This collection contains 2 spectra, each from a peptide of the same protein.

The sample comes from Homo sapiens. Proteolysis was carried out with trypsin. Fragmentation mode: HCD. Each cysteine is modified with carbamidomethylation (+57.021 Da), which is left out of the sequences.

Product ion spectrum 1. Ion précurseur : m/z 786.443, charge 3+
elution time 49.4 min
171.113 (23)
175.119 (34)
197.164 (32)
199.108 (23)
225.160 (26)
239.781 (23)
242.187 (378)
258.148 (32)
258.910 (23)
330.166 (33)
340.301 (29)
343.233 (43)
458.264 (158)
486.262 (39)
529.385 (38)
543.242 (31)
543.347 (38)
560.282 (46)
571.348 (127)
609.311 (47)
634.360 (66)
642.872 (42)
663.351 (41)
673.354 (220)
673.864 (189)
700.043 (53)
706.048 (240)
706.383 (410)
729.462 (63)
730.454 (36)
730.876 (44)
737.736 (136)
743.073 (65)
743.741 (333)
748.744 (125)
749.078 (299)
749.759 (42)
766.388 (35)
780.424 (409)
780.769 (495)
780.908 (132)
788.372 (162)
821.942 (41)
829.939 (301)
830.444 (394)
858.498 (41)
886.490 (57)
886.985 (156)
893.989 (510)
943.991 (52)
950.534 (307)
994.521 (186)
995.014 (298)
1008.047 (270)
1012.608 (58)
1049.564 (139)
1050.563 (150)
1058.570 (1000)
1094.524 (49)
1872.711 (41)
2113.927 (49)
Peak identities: y4 (529.385), y6 (729.462), y7 (858.498), y11 2+ (673.354), y12 2+ (730.876), y14 2+ (829.939), y15 2+ (893.989), y16 2+ (950.534), y17 2+ (1008.047), y18 2+ (1058.570), y18 3+ (706.048), y19 3+ (748.744), b2 (242.187), b3 (343.233), b4 (458.264), b5 (571.348), b9 (1012.608), y18-H2O 2+ (1049.564), b2-NH3 (225.160), precursor-NH3 3+ (780.769), internal TDI (330.166), y18 3+ isotope (706.383), y19 3+ isotope (749.078), y14 2+ isotope (830.444)
Shortlist:
* LKTDIKVVDRDSEEAEIIRK	confident, 99%

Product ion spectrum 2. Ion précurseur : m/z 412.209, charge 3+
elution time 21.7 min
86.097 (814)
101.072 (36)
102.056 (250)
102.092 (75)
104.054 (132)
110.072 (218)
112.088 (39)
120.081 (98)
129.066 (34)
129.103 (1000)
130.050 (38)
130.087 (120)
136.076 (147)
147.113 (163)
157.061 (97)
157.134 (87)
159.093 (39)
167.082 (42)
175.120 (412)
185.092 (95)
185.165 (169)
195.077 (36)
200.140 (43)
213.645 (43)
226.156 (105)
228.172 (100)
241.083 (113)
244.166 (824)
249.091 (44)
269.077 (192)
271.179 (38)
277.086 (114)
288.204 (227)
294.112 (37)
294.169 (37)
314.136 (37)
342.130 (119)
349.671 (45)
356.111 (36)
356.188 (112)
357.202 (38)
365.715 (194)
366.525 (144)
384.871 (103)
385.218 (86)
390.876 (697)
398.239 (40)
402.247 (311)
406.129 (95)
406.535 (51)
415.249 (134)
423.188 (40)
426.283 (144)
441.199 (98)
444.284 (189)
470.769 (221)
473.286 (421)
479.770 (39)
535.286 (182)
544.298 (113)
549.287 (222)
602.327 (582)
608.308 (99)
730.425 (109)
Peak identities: y1 (175.120), y2 (288.204), y3 (402.247), y4 (473.286), y5 (602.327), y6 (730.425), y6 2+ (365.715), y7 2+ (415.249), y8 2+ (479.770), y9 2+ (544.298), b2 (277.086), b3 (406.129), y2-NH3 (271.179), y3-NH3 (385.218), y6-NH3 2+ (357.202), y8-H2O 2+ (470.769), y9-H2O 2+ (535.286), b3-CH4SO (342.130), b4-CH4SO (441.199), a2 (249.091), precursor-CH4SO 3+ (390.876), precursor-NH3 3+ (406.535), internal VK (228.172), immonium L/I (86.097), immonium E (102.056), immonium M (104.054), immonium R-NH3 (112.088)
Shortlist:
* M[Oxidation]EEVKEANIR	confident, 99%

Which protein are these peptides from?
Poly [ADP-ribose] polymerase 1 (PARP1, P09874).

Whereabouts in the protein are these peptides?
MEEVKEANIR (443-452), LKTDIKVVDRDSEEAEIIRK (797-816).

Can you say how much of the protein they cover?
They cover 3% of the protein, 30 of its 1014 residues.